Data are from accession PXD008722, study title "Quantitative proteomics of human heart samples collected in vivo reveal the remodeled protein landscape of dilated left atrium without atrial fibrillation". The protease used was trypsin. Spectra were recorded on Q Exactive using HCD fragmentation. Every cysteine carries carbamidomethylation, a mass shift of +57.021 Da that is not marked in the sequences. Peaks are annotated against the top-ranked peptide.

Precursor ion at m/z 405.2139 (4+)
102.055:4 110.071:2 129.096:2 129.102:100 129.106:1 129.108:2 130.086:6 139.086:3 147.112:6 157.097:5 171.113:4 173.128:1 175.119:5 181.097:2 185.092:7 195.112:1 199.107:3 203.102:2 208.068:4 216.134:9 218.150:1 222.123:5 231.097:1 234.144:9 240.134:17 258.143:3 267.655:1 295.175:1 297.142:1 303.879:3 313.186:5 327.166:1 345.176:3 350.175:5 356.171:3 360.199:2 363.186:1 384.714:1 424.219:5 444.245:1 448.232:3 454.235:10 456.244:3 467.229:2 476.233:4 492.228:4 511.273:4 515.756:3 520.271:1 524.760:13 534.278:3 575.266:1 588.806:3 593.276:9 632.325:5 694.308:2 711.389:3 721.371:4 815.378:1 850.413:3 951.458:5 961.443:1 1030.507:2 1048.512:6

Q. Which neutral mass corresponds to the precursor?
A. First m/z − 1.00728, then × 4: 1616.826 Da.

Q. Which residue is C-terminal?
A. Lysine [K].

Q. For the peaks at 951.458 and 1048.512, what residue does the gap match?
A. The gap amounts to 97.054; the matching residue is proline (P) at residue mass 97.053.

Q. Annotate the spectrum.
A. 147.11 is y1 | 234.14 is y2 | 363.19 is y3 | 492.23 is y4 | 593.28 is y5 | 297.14 is y5^2 | 721.37 is y6 | 850.41 is y7 | 951.46 is y8 | 476.23 is y8^2 | 1048.51 is y9 | 524.76 is y9^2 | 350.18 is y9^3 | 588.81 is y10^2 | 632.33 is y11^2 | 454.24 is y12^3 | 258.14 is b2 | 384.71 is b7^2 | 129.10 is y1-18 | 130.09 is y1-17 | 216.13 is y2-18 | 345.18 is y3-18 | 575.27 is y5-18 | 467.23 is y8-18^2 | 1030.51 is y9-18 | 515.76 is y9-18^2 | 240.13 is b2-18 | 424.22 is b4-18 | 102.06 is a1 | 157.10 is internal-PS-28 | 171.11 is internal-PT-28 | 181.10 is internal-PT-18 | 185.09 is internal-PS | 199.11 is internal-PT | 203.10 is internal-TE-28 | 231.10 is internal-TE | 295.18 is internal-KPS-18 | 313.19 is internal-KPS | 456.24 is internal-KPTE

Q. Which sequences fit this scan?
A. EKPSKPTEKTEESK (high, 99%)

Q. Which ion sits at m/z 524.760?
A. The ion y9^2 gives the peak at m/z 524.760; it corresponds to the last 9 residues (PTEKTEESK), charge 2+.

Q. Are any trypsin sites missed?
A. Missed after K9; count 1.

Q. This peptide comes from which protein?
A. Calpastatin (CAST, P20810), residues 383 to 396.

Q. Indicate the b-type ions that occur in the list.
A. b2 and b7.